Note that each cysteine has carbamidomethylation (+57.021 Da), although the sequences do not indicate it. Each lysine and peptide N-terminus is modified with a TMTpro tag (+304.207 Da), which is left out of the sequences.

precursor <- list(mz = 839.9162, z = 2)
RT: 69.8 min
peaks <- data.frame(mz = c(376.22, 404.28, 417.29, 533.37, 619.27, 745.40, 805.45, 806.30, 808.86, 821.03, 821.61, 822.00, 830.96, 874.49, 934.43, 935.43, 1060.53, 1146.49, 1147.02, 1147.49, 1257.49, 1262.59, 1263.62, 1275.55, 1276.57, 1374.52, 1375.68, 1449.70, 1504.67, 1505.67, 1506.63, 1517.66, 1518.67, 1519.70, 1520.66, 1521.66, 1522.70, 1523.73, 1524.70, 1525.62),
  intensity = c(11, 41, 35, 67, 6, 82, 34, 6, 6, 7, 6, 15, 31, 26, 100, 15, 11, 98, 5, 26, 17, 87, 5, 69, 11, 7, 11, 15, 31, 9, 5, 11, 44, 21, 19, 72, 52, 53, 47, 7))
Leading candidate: VEPDEWSDIER, 0.99
Modified residues: only the fixed ones
Formula: C67[13C]7H112N16[15N]2O26
Calculated mass: 1677.8171 Da
Precursor error: +0.5 ppm
Share of listed intensity explained: 66%
Source protein: Putative growth inhibitor (KY5_5353, A0A291QF88)
Observed mass: 1677.818 Da
Residues whose order the peaks leave open: P3-D4, S7-D8
Explained peaks:
m/z 934.43: y7+
m/z 1146.49: y9+
m/z 1262.59: b8+
m/z 745.40: b4+
m/z 1275.55: y10+
m/z 533.37: b2+
m/z 404.28: b1+
m/z 417.29: y3+
m/z 805.45: y6+
m/z 1504.67: b10+
m/z 830.96: precursor-H2O++
m/z 874.49: b5+
m/z 1257.49: y10-H2O+
m/z 935.43: y7+ M+1
m/z 1375.68: b9+
m/z 376.22: a1+
m/z 1060.53: b6+
m/z 1276.57: y10+ M+1
m/z 1505.67: b10+ M+1
m/z 619.27: y5+
m/z 806.30: y6+ M+1
m/z 1263.62: b8+ M+1

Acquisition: organism=Streptomyces formicae. Sample conditions: material: whole-cell biomass; medium: SFM agar; time: 5 days growth. Peptides were produced with trypsin as the protease. MS instrument: Orbitrap Eclipse | fragmentation: CID. Fragment masses are of low resolution, good to about 0.5 m/z.